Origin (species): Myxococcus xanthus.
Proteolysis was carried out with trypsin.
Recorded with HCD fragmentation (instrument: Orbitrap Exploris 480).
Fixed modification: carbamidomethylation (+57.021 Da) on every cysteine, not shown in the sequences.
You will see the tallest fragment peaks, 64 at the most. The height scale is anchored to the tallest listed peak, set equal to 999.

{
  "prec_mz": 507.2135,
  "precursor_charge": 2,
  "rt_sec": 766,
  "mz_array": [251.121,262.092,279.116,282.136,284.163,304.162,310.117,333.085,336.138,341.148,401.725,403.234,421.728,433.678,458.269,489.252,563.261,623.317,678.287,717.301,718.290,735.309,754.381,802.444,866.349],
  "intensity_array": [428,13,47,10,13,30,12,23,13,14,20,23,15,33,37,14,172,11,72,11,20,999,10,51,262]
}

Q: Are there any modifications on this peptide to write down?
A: Modifications to report: none.

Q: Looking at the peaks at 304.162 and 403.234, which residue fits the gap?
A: That is a gap of 99.072, so it matches valine (V) (residue mass 99.068).

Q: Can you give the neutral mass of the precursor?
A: 1012.412 Da = 2 × (m/z − 1.00728).

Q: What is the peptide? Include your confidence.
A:
1) FMGDCVER (99%)

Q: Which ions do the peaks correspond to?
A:
m/z 251.121: a2
m/z 279.116: b2
m/z 282.136: y4 2+
m/z 304.162: y2
m/z 333.085: internal GDC
m/z 336.138: b3
m/z 403.234: y3
m/z 433.678: y7 2+
m/z 563.261: y4
m/z 678.287: y5
m/z 717.301: y6-H2O
m/z 718.290: y6-NH3
m/z 735.309: y6
m/z 866.349: y7

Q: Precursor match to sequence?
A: Theoretical m/z 507.2126; mass error +1.8 ppm.

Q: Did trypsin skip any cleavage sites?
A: Zero missed sites.

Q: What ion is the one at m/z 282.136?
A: m/z 282.136 is y4 2+: the last 4 residues (CVER), charge 2+.